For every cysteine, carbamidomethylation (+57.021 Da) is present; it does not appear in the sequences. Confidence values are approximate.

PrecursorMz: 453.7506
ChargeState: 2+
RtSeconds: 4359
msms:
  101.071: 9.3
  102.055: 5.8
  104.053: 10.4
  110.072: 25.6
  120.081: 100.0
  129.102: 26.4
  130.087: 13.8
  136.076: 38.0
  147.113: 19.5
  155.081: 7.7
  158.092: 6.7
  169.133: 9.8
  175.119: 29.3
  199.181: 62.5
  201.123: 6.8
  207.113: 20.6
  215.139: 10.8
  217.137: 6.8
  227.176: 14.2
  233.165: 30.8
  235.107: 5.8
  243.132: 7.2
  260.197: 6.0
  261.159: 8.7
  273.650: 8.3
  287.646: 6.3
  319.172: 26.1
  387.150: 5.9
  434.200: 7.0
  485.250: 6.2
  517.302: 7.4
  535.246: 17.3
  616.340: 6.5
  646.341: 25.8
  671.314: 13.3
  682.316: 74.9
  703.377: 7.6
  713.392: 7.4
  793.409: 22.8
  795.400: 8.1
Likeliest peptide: LFEEQLK
Probability: 99%
Elemental formula: C42H67N9O13 | Precursor error: +0.9 ppm | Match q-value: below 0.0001 | Organism: Homo sapiens
Peak annotations:
mz,ion
120.081,immonium F
233.165,a(2)+
129.102,y(1)-H2O+
646.341,y(5)+
793.409,y(6)+
147.113,y(1)+
130.087,y(1)-NH3+
101.071,immonium Q
261.159,b(2)+
517.302,y(4)+
260.197,y(2)+
387.150,EEQ internal
102.055,immonium E

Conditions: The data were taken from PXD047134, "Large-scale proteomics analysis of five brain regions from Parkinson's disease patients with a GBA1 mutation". The sample derives from Homo sapiens. Sample conditions: material: brain tissue; clinical group: idiopathic Parkinson's disease. Proteins were proteolysed with trypsin. Instrument: Q Exactive HF; fragmentation: HCD.